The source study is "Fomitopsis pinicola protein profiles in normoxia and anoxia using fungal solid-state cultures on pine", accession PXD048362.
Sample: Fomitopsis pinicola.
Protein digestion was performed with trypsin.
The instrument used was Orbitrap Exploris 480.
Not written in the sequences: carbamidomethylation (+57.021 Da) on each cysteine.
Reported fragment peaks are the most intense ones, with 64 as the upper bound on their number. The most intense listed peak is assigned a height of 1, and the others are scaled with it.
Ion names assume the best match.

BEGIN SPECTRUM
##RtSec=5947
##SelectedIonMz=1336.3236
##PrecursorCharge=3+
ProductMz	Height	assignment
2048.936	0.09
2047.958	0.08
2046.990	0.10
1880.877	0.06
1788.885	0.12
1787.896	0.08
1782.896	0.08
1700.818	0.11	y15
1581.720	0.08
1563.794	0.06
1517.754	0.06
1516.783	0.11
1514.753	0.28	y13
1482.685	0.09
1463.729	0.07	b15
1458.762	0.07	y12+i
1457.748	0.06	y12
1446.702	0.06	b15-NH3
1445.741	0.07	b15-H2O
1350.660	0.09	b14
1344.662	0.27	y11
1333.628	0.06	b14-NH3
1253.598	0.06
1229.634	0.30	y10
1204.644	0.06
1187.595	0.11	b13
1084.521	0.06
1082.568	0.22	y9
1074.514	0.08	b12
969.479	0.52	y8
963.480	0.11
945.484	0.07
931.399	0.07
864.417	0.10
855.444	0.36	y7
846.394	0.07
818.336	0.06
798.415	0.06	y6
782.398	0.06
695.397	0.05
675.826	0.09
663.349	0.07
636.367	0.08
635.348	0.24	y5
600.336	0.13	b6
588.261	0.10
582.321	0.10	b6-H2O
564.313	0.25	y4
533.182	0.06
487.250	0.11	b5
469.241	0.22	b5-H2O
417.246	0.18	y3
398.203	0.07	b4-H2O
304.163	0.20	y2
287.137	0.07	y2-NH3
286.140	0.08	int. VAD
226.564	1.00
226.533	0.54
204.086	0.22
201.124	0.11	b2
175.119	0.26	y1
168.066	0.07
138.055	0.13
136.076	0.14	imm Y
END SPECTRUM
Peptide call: SLNTAIGGSASDIYLVVADIGSDSGEGLDFINGYAFLER
How sure: 99%
Modified residues: none; Elemental formula: C177H272N44O62; Monoisotopic mass: 4005.9484 Da; Precursor error: +0.1 ppm; Backbone bonds with an ion: 21 of 38; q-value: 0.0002; Measured neutral mass: 4005.949 Da